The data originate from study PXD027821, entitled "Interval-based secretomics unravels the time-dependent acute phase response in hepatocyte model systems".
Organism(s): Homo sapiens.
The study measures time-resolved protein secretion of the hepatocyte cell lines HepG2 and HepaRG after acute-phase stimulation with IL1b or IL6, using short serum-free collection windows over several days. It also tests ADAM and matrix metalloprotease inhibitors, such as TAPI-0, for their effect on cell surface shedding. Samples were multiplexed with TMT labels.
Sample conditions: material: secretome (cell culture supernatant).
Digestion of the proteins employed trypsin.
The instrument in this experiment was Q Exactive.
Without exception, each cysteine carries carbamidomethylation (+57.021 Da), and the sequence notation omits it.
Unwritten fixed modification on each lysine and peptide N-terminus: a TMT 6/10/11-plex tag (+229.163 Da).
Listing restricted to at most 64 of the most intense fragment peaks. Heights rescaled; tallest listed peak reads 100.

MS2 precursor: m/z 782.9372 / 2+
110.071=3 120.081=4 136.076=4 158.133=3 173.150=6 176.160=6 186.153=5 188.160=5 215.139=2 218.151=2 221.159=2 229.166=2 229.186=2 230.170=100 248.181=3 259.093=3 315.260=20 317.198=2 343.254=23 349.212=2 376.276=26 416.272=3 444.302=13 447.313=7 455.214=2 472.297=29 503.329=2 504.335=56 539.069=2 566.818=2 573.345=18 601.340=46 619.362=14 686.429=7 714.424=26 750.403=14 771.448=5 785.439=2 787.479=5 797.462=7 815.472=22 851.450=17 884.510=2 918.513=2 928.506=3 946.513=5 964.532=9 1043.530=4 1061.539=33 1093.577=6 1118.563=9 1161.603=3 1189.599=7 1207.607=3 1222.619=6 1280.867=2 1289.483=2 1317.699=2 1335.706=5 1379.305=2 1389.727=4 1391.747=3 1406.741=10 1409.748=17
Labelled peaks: 215.14: int. LT; 230.17: whole tag; 259.09: int. EE; 315.26: a(1); 343.25: b(1); 376.28: y(1); 444.30: a(2); 447.31: y(2); 472.30: b(2); 504.34: y(3); 573.35: a(3); 601.34: b(3); 619.36: y(4); 686.43: a(4); 714.42: b(4); 750.40: y(5); 787.48: a(5); 797.46: b(5)-H2O; 815.47: b(5); 851.45: y(6); 918.51: a(6); 928.51: b(6)-H2O; 946.51: b(6); 964.53: y(7); 1043.53: b(7)-H2O; 1061.54: b(7); 1093.58: y(8); 1118.56: b(8); 1161.60: a(9); 1189.60: b(9); 1222.62: y(9)
Best candidate: LEELTMDGAK, firm, 99%
Chemical formula: C62[13C]8H119N13[15N]2O22S
Calculated monoisotopic mass: 1563.8584 Da
Error: +0.9 ppm
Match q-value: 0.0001
Source protein: Nucleolar protein 56 (NOP56, O00567)
Order taken from the database: none